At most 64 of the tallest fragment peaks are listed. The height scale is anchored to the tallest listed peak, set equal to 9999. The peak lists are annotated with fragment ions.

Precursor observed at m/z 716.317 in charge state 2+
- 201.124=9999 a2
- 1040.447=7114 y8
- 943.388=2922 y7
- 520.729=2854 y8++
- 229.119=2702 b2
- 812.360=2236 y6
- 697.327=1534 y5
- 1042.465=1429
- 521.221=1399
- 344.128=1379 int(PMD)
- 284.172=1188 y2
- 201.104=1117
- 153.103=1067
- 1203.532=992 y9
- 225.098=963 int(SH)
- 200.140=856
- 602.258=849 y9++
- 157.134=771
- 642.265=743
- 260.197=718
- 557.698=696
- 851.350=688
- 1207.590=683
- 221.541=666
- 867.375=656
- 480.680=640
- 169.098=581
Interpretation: DIYPMDYYSHK (near certain)
PTMs: none; Chemical formula: C66H90N14O20S; Theoretical neutral mass: 1430.6177 Da; Share of listed intensity explained: 73%; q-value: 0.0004; Measured neutral mass: 1430.619 Da; Residues whose order the peaks leave open: D1-I2, Y7-S9, H10-K11

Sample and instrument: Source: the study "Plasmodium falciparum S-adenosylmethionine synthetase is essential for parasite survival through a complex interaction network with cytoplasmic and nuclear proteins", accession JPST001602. Conditions of this sample: organism: Plasmodium falciparum; strain: NF54; extract: streptavidin pull-down of biotinylated proteins; method: nanoLC-MS/MS Orbitrap Exploris 480 DDA positive mode. The sample was digested using trypsin. Frag. method: HCD.